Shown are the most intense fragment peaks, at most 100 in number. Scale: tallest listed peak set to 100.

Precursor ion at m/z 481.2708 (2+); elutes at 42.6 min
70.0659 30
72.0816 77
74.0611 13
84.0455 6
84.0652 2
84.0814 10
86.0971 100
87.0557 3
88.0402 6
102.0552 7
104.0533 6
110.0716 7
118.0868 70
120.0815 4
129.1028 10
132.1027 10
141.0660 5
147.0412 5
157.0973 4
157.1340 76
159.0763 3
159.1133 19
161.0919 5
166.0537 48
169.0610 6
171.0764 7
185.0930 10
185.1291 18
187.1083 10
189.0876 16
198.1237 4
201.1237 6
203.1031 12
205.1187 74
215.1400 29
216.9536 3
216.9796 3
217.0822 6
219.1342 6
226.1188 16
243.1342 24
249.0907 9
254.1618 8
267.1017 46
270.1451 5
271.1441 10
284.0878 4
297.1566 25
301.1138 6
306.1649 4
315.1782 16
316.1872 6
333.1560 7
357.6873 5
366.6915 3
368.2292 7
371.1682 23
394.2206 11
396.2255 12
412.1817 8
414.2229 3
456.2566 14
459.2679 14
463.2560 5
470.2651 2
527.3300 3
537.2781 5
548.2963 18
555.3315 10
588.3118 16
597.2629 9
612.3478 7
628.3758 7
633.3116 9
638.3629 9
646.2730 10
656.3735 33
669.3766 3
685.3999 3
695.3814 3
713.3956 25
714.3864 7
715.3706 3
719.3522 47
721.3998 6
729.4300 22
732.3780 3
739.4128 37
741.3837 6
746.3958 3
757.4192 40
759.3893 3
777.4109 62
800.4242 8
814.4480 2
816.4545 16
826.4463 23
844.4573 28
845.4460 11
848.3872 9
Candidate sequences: {"AIDRVTTSV": 0.99}
Bonds covered: 6 of 8 | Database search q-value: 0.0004 | Source protein: Leucine-rich repeat-containing protein 1 (LRRC1, Q9BTT6) | Taxon: Homo sapiens | Neutral mass: 960.527 Da
Fragment matches:
72.0816,immonium V
74.0611,immonium T
86.0971,immonium L/I
88.0402,immonium D
118.0868,y1
157.1340,a2
161.0919,TS-CO internal
171.0764,TS-H2O internal
185.0930,TT-H2O internal
185.1291,b2
187.1083,y2-H2O
189.0876,TS internal
201.1237,VT internal
203.1031,TT internal
205.1187,y2
306.1649,y3
414.2229,b8-NH3 2+
456.2566,b4
527.3300,a5
555.3315,b5
628.3758,a6
638.3629,b6-H2O
656.3735,b6
729.4300,a7
739.4128,b7-H2O
757.4192,b7
777.4109,y7
816.4545,a8
826.4463,b8-H2O
844.4573,b8

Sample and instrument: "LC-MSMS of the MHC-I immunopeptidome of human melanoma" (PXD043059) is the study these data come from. The sample was sourced from Homo sapiens. Recorded for this sample: extract: MHC class I immunoprecipitated peptides. The peptides were not produced by a protease digestion step. The spectra were recorded on orbitrap.